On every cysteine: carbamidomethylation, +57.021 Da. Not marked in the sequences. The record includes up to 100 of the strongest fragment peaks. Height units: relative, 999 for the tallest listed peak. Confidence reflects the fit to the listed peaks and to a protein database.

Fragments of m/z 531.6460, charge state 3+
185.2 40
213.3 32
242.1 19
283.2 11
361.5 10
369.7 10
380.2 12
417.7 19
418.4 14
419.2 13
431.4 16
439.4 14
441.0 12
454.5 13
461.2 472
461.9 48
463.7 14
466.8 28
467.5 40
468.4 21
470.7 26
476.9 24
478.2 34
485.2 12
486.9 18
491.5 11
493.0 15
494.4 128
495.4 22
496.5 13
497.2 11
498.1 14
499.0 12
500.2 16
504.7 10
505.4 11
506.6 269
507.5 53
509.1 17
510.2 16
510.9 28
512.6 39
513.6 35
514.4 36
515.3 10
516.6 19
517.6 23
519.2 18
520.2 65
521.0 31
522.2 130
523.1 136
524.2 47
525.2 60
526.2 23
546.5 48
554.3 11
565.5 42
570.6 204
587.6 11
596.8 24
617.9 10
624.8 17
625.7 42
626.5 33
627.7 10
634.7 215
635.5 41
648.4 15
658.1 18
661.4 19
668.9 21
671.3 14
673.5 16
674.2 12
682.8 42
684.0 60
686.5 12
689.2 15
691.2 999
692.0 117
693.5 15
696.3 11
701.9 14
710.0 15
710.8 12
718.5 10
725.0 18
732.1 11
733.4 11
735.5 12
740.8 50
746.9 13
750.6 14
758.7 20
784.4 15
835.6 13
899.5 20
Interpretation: LVLQKPRPDGSQVR [confident, 99%]
PTMs: none
Chemical formula: C69H121N23O20
Calculated mass: 1591.9158 Da
Bond coverage: 7 of 13
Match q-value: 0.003
Protein: Single-stranded DNA binding protein Ssb-like OB fold domain-containing protein (SELMODRAFT_159151, D8RNU9)
Position in protein: 34-47
Protein's organism: Selaginella moellendorffii
Precursor neutral mass: 1591.916 Da
Order not shown by the fragments: P6-P8, G10-R14
Matched peaks: {"185.2": "a2+", "213.3": "b2+", "461.2": "y12+++", "466.8": "b8++", "494.4": "y13+++", "506.6": "y9++", "546.5": "y5+", "570.6": "y10++", "634.7": "y11++", "691.2": "y12++"}

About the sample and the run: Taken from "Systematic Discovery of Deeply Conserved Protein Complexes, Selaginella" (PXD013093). The sample was prepared from Selaginella moellendorffii. Native extract in Tris/NaCl/NP40 buffer; SEC or triple-column ion exchange (PolyWax, PolyWax, PolyCAT) HPLC fractionation; SP3 or ultrafiltration buffer exchange, reduction/alkylation, trypsin digest, C18 desalting; 75 min data-dependent LC-MS/MS on Orbitrap Fusion/Lumos. Sample conditions: run type: fraction series; material: green tissue; extract: native protein extract, size exclusion chromatography; fraction: SEC fraction 30. Enzymatic digestion was performed using trypsin. MS instrument: Orbitrap Fusion Lumos. The fragment scans are low resolution (about ±0.5 m/z).